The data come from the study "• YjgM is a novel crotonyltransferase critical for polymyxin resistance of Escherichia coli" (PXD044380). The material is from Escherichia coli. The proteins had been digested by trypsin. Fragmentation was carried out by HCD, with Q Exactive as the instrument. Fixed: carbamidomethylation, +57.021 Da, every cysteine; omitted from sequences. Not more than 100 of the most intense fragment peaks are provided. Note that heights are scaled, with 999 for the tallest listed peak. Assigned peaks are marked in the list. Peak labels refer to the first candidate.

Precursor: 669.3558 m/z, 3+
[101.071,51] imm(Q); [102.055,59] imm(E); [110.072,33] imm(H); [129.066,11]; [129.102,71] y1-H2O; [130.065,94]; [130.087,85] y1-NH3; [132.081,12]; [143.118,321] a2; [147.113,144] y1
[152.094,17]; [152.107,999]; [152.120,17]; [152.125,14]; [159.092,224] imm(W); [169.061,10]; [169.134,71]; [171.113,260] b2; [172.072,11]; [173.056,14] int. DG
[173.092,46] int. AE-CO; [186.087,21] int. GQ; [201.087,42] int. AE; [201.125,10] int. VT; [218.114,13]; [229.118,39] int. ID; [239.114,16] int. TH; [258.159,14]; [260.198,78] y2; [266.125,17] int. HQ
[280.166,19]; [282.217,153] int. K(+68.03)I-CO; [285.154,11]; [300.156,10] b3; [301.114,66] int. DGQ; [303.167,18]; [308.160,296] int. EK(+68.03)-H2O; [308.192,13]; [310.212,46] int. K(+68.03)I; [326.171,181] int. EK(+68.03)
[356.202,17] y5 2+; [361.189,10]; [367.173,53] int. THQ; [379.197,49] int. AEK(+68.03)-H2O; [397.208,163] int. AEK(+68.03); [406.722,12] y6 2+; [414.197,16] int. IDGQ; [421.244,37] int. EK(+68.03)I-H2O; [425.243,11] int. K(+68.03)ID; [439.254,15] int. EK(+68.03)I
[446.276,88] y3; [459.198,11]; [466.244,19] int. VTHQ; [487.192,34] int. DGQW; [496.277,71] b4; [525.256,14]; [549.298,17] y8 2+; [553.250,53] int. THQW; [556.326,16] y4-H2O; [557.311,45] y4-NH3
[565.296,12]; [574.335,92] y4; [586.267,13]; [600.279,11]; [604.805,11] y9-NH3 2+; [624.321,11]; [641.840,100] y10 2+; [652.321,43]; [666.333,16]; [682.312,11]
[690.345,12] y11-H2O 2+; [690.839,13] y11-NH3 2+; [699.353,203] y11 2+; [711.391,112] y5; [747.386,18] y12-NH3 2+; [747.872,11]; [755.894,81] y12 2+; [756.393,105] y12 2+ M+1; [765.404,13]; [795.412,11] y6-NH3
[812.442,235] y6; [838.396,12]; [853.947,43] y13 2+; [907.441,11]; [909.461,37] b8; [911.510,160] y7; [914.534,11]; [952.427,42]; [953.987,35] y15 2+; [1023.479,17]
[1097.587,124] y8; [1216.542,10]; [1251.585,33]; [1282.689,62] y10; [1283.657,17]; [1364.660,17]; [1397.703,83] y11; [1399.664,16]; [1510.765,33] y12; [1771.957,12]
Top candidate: VAEK(+68.03)IDGQWVTHQWLK
Probability: 99%
Could also be: nothing close
Molecular formula: C94H140N24O25
Calculated monoisotopic mass: 2005.0421 Da
Share of listed intensity explained: 73%
From protein: 2,3,4,5-tetrahydropyridine-2,6-dicarboxylate N-succinyltransferase (dapD, Q8X8Y7)
Position in protein: 45-60